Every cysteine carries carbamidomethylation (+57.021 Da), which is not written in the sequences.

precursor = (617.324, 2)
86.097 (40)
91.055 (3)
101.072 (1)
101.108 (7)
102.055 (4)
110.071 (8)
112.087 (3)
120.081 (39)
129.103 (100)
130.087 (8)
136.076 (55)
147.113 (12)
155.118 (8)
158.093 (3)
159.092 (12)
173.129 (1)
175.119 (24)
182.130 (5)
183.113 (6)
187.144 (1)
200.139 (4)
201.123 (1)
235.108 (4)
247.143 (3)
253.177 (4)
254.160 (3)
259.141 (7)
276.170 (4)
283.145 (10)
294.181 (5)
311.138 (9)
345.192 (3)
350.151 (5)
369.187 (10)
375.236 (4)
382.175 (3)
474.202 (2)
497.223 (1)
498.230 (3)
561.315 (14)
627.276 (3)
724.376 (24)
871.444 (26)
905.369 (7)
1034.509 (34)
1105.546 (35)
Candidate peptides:
1. KAYFYWVTR	confident, 99%
PTMs: none | Monoisotopic mass: 1232.6342 Da | Intensity explained: 60%
Matched peaks: 175.119 [y1], 276.170 [y2], 375.236 [y3], 561.315 [y4], 724.376 [y5], 871.444 [y6], 1034.509 [y7], 1105.546 [y8], 200.139 [b2], 158.093 [y1-NH3], 259.141 [y2-NH3], 182.130 [b2-H2O], 183.113 [b2-NH3], 345.192 [b3-H2O], 101.108 [a1], 173.129 [internal VT-CO], 201.123 [internal VT], 235.108 [internal AY], 283.145 [internal YF-CO], 311.138 [internal YF], 350.151 [internal YW], 382.175 [internal AYF], 474.202 [internal YFY], 112.087 [imm(R-NH3)], 120.081 [imm(F)], 136.076 [imm(Y)], 159.092 [imm(W)]

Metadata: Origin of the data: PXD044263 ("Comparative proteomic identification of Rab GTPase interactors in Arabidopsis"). The sample under study is from Arabidopsis thaliana. Proteins were subjected to digestion with trypsin. MS instrument: Q Exactive.